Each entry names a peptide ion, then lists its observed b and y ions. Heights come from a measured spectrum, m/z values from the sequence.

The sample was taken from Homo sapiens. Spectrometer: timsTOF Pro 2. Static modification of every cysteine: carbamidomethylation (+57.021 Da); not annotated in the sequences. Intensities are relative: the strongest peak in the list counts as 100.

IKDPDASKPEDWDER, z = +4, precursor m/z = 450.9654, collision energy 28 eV
1) 946.390:100 y7
2) 605.268:67 y4
3) 304.162:40 y2
4) 720.295:33 y5
5) 419.188:32 y3
6) 473.699:26 y7^2+
7) 303.138:26 y4^2+
8) 1232.554:22 y10
9) 357.213:22 b3
10) 425.172:19 y6^2+
11) 1161.517:19 y9
12) 722.821:19 y12^2+
13) 537.746:17 y8^2+
14) 1074.485:16 y8
15) 674.294:16 y11^2+
16) 640.330:15 b6
17) 569.293:15 b5
18) 849.337:12 y6
19) 616.781:2 y10^2+

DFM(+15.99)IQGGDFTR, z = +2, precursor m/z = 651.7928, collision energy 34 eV
1) 780.363:100 y7
2) 652.305:90 y6
3) 523.222:52 b4
4) 893.448:41 y8
5) 880.351:30 b8
6) 410.138:28 b3
7) 276.167:26 y2
8) 423.235:17 y3
9) 765.324:17 b7
10) 1040.483:16 y9

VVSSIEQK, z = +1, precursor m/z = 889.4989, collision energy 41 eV
1) 373.208:100 b4
2) 743.393:91 b7
3) 615.335:78 b6
4) 691.362:74 y6
5) 404.214:67 y3
6) 790.430:61 y7

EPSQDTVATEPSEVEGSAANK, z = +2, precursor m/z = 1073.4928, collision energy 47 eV
1) 442.193:100 b4
2) 490.262:100 y5
3) 1088.522:82 y11
4) 904.437:78 y9
5) 828.373:77 b8
6) 403.230:68 y4
7) 775.394:68 y8
8) 1058.464:67 b10
9) 547.283:62 y6
10) 1318.612:22 y13
11) 1389.649:18 y14

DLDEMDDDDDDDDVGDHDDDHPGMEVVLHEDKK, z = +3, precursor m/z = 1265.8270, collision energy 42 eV
1) 769.420:100 y6
2) 967.557:92 y8
3) 719.255:85 b6
4) 868.489:64 y7
5) 473.188:63 b4
6) 834.282:62 b7
7) 656.336:53 y5
8) 817.404:44 y14^2+
9) 949.309:17 b8
10) 1207.883:7 b21^2+

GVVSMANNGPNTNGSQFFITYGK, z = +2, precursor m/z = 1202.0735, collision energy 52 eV
1) 875.466:100 y7
2) 367.198:98 y3
3) 1003.525:88 y8
4) 581.329:84 y5
5) 343.198:82 b4
6) 1261.621:73 y11
7) 1041.478:56 b11
8) 659.318:53 b7
9) 728.398:44 y6
10) 830.383:34 b9
11) 468.245:20 y4